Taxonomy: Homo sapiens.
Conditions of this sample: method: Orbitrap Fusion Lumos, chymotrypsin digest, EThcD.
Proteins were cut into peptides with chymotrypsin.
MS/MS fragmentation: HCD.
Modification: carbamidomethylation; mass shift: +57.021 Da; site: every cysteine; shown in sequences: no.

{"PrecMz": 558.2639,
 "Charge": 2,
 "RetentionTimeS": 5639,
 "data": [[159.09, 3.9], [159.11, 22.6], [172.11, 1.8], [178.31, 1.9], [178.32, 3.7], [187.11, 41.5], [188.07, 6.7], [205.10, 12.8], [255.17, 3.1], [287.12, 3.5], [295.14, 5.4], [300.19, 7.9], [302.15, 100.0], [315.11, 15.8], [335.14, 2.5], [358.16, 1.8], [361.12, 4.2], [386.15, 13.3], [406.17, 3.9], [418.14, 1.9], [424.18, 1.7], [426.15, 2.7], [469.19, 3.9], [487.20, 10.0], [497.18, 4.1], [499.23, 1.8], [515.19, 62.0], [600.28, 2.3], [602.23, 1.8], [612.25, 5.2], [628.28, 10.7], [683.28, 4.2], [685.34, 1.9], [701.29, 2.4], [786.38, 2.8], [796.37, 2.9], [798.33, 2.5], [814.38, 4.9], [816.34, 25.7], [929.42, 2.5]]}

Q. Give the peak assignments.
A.
159.09 → immonium W
159.11 → a2
187.11 → b2
205.10 → y1
300.19 → b3
302.15 → y2
315.11 → int. PGC
361.12 → int. CAE
386.15 → int. PGCA
418.14 → int. GCAE
515.19 → int. PGCAE
612.25 → int. PGCAEP
685.34 → b7
786.38 → a8
796.37 → b8-H2O
798.33 → y7-H2O
814.38 → b8
816.34 → y7
929.42 → y8

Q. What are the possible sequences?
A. SVLPGCAEPW
Certainty: very high, 99%

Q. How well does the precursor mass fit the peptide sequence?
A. The deviation from the calculated m/z of 558.2631 is +1.4 ppm.

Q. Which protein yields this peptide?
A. Immunoglobulin heavy constant alpha 1 (IGHA1, P01876), residues 187 to 196.